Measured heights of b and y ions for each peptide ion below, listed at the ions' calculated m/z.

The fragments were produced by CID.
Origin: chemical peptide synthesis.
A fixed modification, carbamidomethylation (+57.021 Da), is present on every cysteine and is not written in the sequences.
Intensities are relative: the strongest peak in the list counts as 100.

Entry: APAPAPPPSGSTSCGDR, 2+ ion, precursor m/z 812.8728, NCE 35
1456.6486 <3> = y15+, 1450.6267 <1> = b16+, 1385.6115 <4> = y14+, 1288.5586 <2> = y13+
1217.5215 <43> = y12+, 1120.4688 <10> = y11+, 1118.5476 <1> = b13+, 1023.4160 <7> = y10+
839.3312 <2> = y8+, 782.3098 <1> = y7+, 777.3543 <4> = y16++, 728.8279 <15> = y15++
695.2777 <2> = y6+, 693.3093 <29> = y14++, 644.7830 <2> = y13++, 609.2644 <100> = y12++
560.7380 <9> = y11++, 512.2116 <4> = y10++, 408.2242 <10> = b5+, 337.1870 <3> = b4+
240.1343 <1> = b3+

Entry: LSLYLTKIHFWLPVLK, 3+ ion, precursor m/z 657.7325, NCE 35
1152.6929 <3> = y9+, 1069.6405 <6> = b9+, 1039.6088 <7> = y8+, 932.5815 <4> = b8+
929.5531 <30> = y15++, 913.0424 <6> = b15++, 902.5499 <17> = y7+, 886.0371 <54> = y14++
856.5004 <11> = b14++, 829.4951 <100> = y13++, 819.4974 <2> = b7+, 806.9661 <2> = b13++
758.4398 <8> = b12++, 755.4814 <20> = y6+, 747.9634 <78> = y12++, 701.8977 <2> = b11++
691.4025 <44> = b6+, 640.8975 <27> = y10++, 608.8581 <8> = b10++, 590.3548 <4> = b5+
576.8500 <6> = y9++, 569.4021 <10> = y5+, 535.3239 <17> = b9++, 520.3080 <11> = y8++
477.2708 <5> = b4+, 456.3181 <11> = y4+, 451.7786 <7> = y7++, 314.2074 <2> = b3+
285.2047 <2> = y5++, 260.1969 <2> = y2+, 201.1234 <2> = b2+

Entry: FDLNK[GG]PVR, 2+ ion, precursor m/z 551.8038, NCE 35
955.5320 <3> = y7+, 928.4887 <14> = b7+, 840.5050 <21> = y6+, 829.4203 <1> = b6+
732.3675 <47> = b5+, 727.4210 <45> = y5+, 613.3780 <36> = y4+, 490.2296 <10> = b4+
478.2696 <14> = y7++, 420.7561 <85> = y6++, 376.1867 <8> = b3+, 371.2401 <100> = y3+
364.2141 <7> = y5++, 307.1927 <1> = y4++, 274.1874 <2> = y2+, 263.1026 <18> = b2+
175.1190 <11> = y1+

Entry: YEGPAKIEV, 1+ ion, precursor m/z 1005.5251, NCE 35
888.4462 <80> = b8+, 842.4618 <2> = y8+, 759.4036 <100> = b7+, 713.4192 <56> = y7+
656.3978 <10> = y6+, 646.3195 <34> = b6+, 559.3450 <4> = y5+, 518.2245 <11> = b5+
488.3079 <8> = y4+, 350.1347 <2> = b3+

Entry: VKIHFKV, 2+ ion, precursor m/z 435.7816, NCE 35
771.4875 <12> = y6+, 753.4770 <7> = b6+, 643.3926 <73> = y5+, 625.3820 <15> = b5+
530.3085 <25> = y4+, 478.3136 <18> = b4+, 393.2496 <21> = y3+, 386.2474 <51> = y6++
377.2421 <100> = b6++, 341.2547 <12> = b3+, 322.2000 <2> = y5++, 265.6579 <2> = y4++
246.1812 <11> = y2+, 228.1707 <20> = b2+

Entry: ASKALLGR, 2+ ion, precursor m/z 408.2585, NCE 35
657.4406 <10> = y6+, 641.3981 <2> = b7+, 584.3766 <8> = b6+, 529.3456 <100> = y5+
471.2926 <9> = b5+, 458.3085 <54> = y4+, 372.7400 <31> = y7++, 358.2085 <22> = b4+
345.2245 <27> = y3+, 329.2239 <58> = y6++, 321.2027 <14> = b7++, 287.1714 <11> = b3+
232.1404 <14> = y2+, 175.1190 <5> = y1+, 159.0764 <2> = b2+

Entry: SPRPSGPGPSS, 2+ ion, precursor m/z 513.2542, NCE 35
841.4163 <5> = y9+, 736.3737 <41> = b8+, 685.3151 <30> = y8+, 679.3522 <2> = b7+
582.2994 <27> = b6+, 525.2780 <15> = b5+, 501.2303 <20> = y6+, 469.7382 <6> = y10++
460.7329 <100> = b10++, 444.2089 <22> = y5+, 438.2459 <12> = b4+, 421.2118 <2> = y9++
417.2169 <33> = b9++, 347.1561 <2> = y4+, 341.1932 <30> = b3+, 340.1797 <1> = b7++
290.1347 <17> = y3+, 193.0819 <1> = y2+, 185.0921 <4> = b2+

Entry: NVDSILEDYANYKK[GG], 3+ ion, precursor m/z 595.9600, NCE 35
1015.4843 <1> = y7+, 900.4574 <1> = y6+, 886.4153 <1> = b8+, 836.4149 <8> = y13++
786.8807 <100> = y12++, 771.3883 <2> = b7+, 763.3621 <16> = b13++, 737.3940 <7> = y5+
729.3672 <13> = y11++, 685.8512 <3> = y10++, 666.3569 <4> = y4+, 642.3457 <2> = b6+
629.3091 <15> = y9++, 572.7671 <5> = y8++, 552.3140 <5> = y3+, 529.2617 <10> = b5+
508.2458 <3> = y7++, 450.7323 <1> = y6++, 389.2507 <1> = y2+, 329.1456 <1> = b3+
261.1557 <1> = y1+, 214.1186 <7> = b2+

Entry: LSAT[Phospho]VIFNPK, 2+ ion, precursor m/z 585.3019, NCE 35
1056.5126 <2> = y9+, 969.4805 <10> = y8+, 926.4383 <11> = b8+, 898.4434 <6> = y7+
812.3954 <5> = b7+, 717.4294 <17> = y6+, 665.3270 <9> = b6+, 618.3610 <100> = y5+
552.2429 <17> = b5+, 528.7599 <9> = y9++, 505.2769 <64> = y4+, 485.2439 <8> = y8++
453.1745 <3> = b4+, 449.7253 <2> = y7++, 359.2183 <4> = y6++, 358.2085 <24> = y3+
272.1605 <1> = b3+, 244.1656 <19> = y2+, 201.1234 <3> = b2+

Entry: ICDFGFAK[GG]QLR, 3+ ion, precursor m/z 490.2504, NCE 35
1181.5408 <1> = b9+, 933.5265 <5> = y7+, 876.5050 <2> = y6+, 811.3444 <7> = b7+
740.3073 <17> = b6+, 729.4366 <17> = y5+, 678.3299 <89> = y10++, 658.3995 <23> = y4+
647.8161 <2> = b10++, 598.3146 <100> = y9++, 593.2388 <13> = b5+, 591.2740 <4> = b9++
540.8011 <23> = y8++, 536.2173 <5> = b4+, 527.2448 <4> = b8++, 467.2669 <13> = y7++
438.7561 <14> = y6++, 416.2616 <39> = y3+, 389.1489 <11> = b3+, 365.2219 <39> = y5++
329.7034 <23> = y4++, 288.2030 <18> = y2+, 274.1220 <14> = b2+, 175.1190 <10> = y1+

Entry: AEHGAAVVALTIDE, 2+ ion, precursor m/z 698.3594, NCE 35
1248.6583 <5> = b13+, 1195.6317 <2> = y12+, 1133.6313 <11> = b12+, 1058.5729 <2> = y11+
1020.5472 <31> = b11+, 1001.5513 <3> = y10+, 930.5142 <4> = y9+, 919.4996 <100> = b10+
859.4771 <17> = y8+, 806.4155 <42> = b9+, 760.4087 <24> = y7+, 735.3784 <50> = b8+
662.8408 <25> = y13++, 661.3403 <44> = y6+, 636.3100 <32> = b7+, 624.8328 <81> = b13++
598.3195 <10> = y12++, 590.3032 <25> = y5+, 567.3193 <24> = b12++, 537.2416 <9> = b6+
510.7773 <22> = b11++, 477.2191 <37> = y4+, 466.2045 <9> = b5+, 460.2534 <10> = b10++
403.7114 <2> = b9++, 395.1674 <3> = b4+, 376.1714 <12> = y3+, 368.1928 <4> = b8++
338.1459 <2> = b3+, 263.0874 <25> = y2+, 201.0870 <1> = b2+

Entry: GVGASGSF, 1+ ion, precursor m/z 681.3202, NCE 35
624.2988 <2> = y7+, 525.2303 <100> = y6+, 516.2413 <63> = b7+, 468.2089 <18> = y5+
429.2092 <24> = b6+, 397.1718 <41> = y4+, 372.1878 <29> = b5+, 310.1397 <4> = y3+
285.1557 <8> = b4+, 253.1183 <8> = y2+

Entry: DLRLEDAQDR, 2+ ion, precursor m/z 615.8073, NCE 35
1056.4956 <10> = b9+, 941.4687 <4> = b8+, 846.3952 <4> = y7+, 742.3730 <24> = b6+
733.3111 <2> = y6+, 627.3461 <7> = b5+, 604.2686 <3> = y5+, 558.2938 <100> = y9++
501.7518 <2> = y8++, 489.2416 <26> = y4+, 385.2194 <1> = b3+

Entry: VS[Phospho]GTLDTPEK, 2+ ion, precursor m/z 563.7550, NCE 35
1027.4343 <10> = y9+, 980.3972 <7> = b9+, 860.4360 <21> = y8+, 851.3546 <1> = b8+
803.4146 <4> = y7+, 754.3019 <7> = b7+, 702.3668 <21> = y6+, 653.2542 <38> = b6+
589.2828 <33> = y5+, 538.2272 <9> = b5+, 474.2558 <100> = y4+, 430.7216 <2> = y8++
425.1432 <7> = b4+, 402.2109 <1> = y7++, 373.2082 <36> = y3+, 295.1450 <1> = y5++
276.1554 <2> = y2+, 267.0740 <9> = b2+